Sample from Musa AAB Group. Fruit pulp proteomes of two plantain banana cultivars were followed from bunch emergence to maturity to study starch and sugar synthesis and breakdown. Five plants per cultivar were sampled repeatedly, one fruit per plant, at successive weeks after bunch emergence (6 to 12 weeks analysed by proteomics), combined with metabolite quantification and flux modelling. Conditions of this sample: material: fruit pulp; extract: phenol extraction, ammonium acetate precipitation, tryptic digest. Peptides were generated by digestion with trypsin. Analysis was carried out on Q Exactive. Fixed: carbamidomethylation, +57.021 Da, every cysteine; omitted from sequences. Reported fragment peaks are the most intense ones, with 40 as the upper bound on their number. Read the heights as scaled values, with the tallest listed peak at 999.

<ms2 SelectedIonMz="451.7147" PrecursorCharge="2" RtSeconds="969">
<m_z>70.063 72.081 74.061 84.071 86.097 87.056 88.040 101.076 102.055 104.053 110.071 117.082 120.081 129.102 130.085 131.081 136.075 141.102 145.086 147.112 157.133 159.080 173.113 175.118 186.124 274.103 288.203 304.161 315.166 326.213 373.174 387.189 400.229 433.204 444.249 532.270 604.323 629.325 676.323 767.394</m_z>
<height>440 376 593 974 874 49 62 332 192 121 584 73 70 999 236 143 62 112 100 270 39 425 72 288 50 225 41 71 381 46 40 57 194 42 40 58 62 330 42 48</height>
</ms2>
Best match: TGDPVEER (near certain)
Mass error: +0.8 ppm
Bond coverage: 5 of 7
Precursor neutral mass: 901.415 Da
Peaks accounted for: {"Imm-P": 70.063, "Imm-V": 72.081, "a1": 74.061, "Imm-D": 88.040, "Imm-E": 102.055, "a2": 131.081, "y1": 175.118, "b3": 274.103, "y2": 304.161, "y5(2+)": 315.166, "y3": 433.204, "y4": 532.270, "y5": 629.325}